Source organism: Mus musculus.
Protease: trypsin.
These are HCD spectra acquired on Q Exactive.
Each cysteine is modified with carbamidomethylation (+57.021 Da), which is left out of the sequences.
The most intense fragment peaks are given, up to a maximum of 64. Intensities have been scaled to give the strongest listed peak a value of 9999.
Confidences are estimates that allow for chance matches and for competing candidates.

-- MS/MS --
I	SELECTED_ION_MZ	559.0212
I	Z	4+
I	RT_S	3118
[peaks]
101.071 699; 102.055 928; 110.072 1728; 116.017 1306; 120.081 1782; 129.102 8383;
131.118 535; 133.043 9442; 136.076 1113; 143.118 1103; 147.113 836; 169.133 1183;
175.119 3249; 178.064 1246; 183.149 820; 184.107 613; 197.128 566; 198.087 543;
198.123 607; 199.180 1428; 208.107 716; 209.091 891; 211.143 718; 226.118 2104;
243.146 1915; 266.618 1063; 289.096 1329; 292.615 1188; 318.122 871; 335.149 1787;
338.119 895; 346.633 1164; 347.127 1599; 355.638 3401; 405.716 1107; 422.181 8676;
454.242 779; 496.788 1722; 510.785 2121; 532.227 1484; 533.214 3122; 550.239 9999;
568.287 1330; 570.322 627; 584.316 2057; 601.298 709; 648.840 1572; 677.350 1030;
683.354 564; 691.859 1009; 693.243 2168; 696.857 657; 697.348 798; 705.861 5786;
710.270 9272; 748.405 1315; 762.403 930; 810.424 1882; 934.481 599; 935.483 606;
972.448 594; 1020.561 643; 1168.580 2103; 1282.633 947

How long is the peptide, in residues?
A total of 19 residues.

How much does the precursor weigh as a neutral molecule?
It comes to 2232.056 Da, via (m/z − 1.00728) × 4.

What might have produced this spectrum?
{"KNPVSFHPLFEGGLCQSCR": 0.99}

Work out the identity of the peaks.
ion	m/z
y1	175.119
y2	335.149
y3	422.181
y4	550.239
y5	710.270
y5^2	355.638
b2	243.146
b7	810.424
b7^2	405.716
b8^2	454.242
b9	1020.561
b9^2	510.785
b10^2	584.316
b11^2	648.840
b12^2	677.350
b13^2	705.861
b14^2	762.403
y2-17	318.122
y4-18	532.227
y4-17	533.214
y4-18^2	266.618
y5-17	693.243
y5-18^2	346.633
y5-17^2	347.127
b2-17	226.118
b13-18^2	696.857
b13-17^2	697.348
internal-PV-28	169.133
internal-PL-28	183.149
internal-PV	197.128
internal-PL	211.143
internal-CQ	289.096
internal-PVSFH	568.287
internal-PLFEGG	601.298
Q immonium	101.071
E immonium	102.055
H immonium	110.072
F immonium	120.081
C(cam) immonium	133.043

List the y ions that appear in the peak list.
y1, y2, y3, y4 and y5.

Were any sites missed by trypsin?
1 found, after K1.

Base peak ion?
You are looking at y4 at m/z 550.239, which corresponds to the last 4 residues (QSCR), charge 1+.